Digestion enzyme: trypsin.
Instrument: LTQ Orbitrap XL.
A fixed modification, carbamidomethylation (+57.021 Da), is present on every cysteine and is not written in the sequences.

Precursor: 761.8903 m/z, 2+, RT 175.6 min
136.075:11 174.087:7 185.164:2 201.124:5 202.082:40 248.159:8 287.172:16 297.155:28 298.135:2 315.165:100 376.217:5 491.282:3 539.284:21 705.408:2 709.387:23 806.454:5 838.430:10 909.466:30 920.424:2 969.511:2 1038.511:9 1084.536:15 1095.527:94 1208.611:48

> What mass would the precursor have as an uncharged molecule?
That works out to 1521.766 Da: (m/z − 1.00728) × 2.

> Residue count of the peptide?
Residues: 14.

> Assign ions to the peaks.
136.075 = immonium Y; 174.087 = a2; 201.124 = int(SL); 202.082 = b2; 248.159 = y2; 287.172 = a3; 297.155 = b3-H2O; 298.135 = b3-NH3; 315.165 = b3; 376.217 = y3; 539.284 = y4; 709.387 = y6; 838.430 = y7; 909.466 = y8; 1038.511 = y9; 1095.527 = y10; 1208.611 = y11

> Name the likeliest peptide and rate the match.
NSLLGEAEGLYQTK, near certain

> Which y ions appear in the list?
y2, y3, y4, y6, y7, y8, y9, y10 and y11.

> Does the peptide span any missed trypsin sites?
No site was missed.